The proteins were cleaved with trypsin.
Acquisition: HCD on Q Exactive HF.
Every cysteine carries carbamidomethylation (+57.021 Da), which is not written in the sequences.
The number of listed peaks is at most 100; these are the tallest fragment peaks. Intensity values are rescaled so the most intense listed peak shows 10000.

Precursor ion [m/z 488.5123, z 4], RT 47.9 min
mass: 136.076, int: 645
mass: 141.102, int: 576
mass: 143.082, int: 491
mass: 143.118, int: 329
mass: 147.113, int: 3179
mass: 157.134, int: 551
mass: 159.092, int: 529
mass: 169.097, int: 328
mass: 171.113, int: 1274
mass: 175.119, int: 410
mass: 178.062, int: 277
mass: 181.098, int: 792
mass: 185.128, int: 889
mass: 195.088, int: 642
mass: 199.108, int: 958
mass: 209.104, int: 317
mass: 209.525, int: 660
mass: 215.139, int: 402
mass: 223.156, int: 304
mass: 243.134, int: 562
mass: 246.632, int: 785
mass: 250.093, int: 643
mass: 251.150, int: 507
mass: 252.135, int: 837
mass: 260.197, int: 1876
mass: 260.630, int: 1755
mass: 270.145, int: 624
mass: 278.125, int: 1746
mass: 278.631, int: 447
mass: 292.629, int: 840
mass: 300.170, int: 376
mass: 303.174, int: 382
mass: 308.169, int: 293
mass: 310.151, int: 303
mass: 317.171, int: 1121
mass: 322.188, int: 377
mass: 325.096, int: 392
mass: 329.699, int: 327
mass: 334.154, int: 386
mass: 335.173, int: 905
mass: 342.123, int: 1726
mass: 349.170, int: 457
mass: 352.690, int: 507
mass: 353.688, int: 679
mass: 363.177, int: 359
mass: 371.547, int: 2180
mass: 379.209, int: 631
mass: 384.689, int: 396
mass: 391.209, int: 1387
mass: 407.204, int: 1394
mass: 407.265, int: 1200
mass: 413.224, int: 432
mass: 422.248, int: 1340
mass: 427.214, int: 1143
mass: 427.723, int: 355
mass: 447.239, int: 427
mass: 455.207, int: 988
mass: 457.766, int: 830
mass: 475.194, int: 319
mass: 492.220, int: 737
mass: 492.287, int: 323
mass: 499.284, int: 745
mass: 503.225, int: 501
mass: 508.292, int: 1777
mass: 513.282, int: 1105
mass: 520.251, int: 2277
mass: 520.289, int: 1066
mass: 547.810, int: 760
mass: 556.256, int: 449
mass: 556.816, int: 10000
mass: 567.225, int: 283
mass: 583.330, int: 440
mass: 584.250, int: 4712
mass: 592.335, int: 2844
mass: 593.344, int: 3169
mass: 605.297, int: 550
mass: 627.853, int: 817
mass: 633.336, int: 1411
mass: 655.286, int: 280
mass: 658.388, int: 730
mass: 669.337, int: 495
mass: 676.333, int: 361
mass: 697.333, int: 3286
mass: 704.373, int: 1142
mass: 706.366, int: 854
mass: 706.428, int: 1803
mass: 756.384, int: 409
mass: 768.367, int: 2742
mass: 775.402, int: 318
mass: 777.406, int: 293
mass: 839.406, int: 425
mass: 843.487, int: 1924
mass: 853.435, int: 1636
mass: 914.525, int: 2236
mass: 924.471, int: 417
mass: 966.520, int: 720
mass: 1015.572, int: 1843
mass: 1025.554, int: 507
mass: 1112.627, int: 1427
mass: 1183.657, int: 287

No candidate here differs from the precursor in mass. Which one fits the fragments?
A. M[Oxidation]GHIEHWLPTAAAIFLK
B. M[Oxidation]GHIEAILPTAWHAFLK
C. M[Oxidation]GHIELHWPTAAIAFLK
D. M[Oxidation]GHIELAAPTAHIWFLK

D, namely M[Oxidation]GHIELAAPTAHIWFLK. Matching b and y ions: 7 for A, 12 for B, 10 for C and 26 for D.

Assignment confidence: 99%
Peak labels:
141.102 int AP-CO
143.082 int AA
147.113 y1
157.134 int LA-CO
159.092 imm(W)
169.097 int AP
171.113 int PT-CO
181.098 int PT-H2O
185.128 int LA
195.088 int GH
199.108 int PT
209.104 int AH
215.139 int IE-CO
223.156 int HI-CO
243.134 int IE
251.150 int HI
252.135 int APT-H2O
260.197 y2
270.145 int APT
278.125 b3-CH4SO
292.629 b5 2+
300.170 int IW
308.169 int GHI
310.151 int TAH
322.188 int AHI
334.154 int WF
342.123 b3
349.170 b6 2+
371.547 y9 3+
384.689 b7 2+
391.209 b4-CH4SO
407.204 int PTAH
407.265 y3
422.248 y6 2+
427.214 a4
447.239 int IWF
455.207 b4
457.766 y7 2+
499.284 y8-H2O 2+
508.292 y8 2+
520.251 b5-CH4SO
520.289 int PTAHI
547.810 y9-H2O 2+
556.256 a5
556.816 y9 2+
583.330 y10-H2O 2+
584.250 b5
592.335 y10 2+
593.344 y4
627.853 y11 2+
633.336 b6-CH4SO
669.337 a6
697.333 b6
704.373 b7-CH4SO
706.366 int PTAHIW
706.428 y5
768.367 b7
839.406 b8
843.487 y6
914.525 y7
1015.572 y8
1112.627 y9
1183.657 y10